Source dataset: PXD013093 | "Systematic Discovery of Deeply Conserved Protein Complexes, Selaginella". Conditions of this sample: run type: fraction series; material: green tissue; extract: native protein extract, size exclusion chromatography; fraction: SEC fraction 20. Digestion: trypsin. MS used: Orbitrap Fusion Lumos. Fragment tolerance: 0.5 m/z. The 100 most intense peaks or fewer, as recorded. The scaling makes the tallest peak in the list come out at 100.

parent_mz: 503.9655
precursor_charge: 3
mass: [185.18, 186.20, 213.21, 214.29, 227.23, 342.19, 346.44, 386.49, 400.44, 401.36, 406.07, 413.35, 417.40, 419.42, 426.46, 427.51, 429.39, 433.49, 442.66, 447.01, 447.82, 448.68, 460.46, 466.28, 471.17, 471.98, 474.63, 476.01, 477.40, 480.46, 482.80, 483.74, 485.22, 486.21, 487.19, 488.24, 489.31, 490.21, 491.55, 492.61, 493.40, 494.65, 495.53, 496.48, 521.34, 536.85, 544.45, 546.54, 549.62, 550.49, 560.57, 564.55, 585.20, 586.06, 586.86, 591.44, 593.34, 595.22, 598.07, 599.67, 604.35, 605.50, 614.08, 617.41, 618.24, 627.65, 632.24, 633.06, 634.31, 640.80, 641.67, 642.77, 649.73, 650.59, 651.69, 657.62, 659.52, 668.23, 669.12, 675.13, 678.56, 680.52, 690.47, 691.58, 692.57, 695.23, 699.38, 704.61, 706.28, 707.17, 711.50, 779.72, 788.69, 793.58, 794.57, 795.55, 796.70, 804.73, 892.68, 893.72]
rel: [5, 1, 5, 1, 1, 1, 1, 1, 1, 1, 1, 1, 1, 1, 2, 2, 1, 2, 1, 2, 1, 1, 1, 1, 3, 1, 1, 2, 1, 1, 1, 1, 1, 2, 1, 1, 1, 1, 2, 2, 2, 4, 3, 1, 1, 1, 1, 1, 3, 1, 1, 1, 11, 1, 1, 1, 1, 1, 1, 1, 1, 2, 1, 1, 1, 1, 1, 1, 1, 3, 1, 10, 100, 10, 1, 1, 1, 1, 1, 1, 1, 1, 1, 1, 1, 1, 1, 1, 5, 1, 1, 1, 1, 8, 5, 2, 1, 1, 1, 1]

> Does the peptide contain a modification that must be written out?
Yes, the peptide has oxidation on M5.

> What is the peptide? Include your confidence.
VIEAM[Oxidation]VPLLKPGAR - 99%

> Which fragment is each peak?
| m/z | ion |
|---|---|
| 185.18 | a2 |
| 213.21 | b2 |
| 471.17 | y13 3+ |
| 476.01 | y9 2+ |
| 549.62 | y10 2+ |
| 585.20 | y11 2+ |
| 649.73 | y12 2+ |
| 706.28 | y13 2+ |